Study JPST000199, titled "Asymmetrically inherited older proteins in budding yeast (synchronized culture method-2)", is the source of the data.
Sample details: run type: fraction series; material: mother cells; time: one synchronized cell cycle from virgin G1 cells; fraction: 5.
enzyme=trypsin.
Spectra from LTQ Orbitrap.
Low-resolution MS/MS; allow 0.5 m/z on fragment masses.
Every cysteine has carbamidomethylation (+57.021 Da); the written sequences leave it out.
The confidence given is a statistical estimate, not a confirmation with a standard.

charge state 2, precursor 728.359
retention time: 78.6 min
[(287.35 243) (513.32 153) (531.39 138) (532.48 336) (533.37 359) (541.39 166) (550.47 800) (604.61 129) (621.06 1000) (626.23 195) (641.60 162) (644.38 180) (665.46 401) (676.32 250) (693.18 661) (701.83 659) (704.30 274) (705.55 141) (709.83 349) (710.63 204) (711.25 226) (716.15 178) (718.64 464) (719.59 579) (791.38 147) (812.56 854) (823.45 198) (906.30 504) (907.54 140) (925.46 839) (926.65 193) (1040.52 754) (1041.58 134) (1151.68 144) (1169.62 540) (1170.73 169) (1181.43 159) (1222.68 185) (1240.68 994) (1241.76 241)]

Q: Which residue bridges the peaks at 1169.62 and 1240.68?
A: Gap of 71.06 observed, consistent with residue mass 71.04 for alanine (A).

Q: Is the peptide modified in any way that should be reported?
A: Negative.

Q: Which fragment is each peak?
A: y4+ 550.47 | y5+ +D 665.46 | y6+ +F 812.56 | y7+ +L 925.46 | y8+ +D 1040.52 | y9+ +E 1169.62 | y10+ +A 1240.68 | y10++ 621.06 | b3+ +SQA 287.35 | b5+ +ED 531.39 | b6+ +L 644.38 | b7+ +F 791.38 | b8+ +D 906.30 | b10+ +QF 1181.43 | y4-H2O+ 532.48 | y9-H2O+ 1151.68 | y10-H2O+ 1222.68 | b5-H2O+ 513.32 | b6-H2O+ 626.23 | precursor-H2O++ 719.59 | y7+ iso1 926.65 | y8+ iso1 1041.58 | y9+ iso1 1170.73 | y10+ iso1 1241.76

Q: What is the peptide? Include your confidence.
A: {"SQAEDLFDQFKK": "firm, 99%"}

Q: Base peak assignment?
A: m/z 621.06 is y10++: the last 10 residues (AEDLFDQFKK), charge 2+.

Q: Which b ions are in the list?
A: b3, b5, b6, b7, b8 and b10.

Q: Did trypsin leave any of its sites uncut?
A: 1 found, after K11.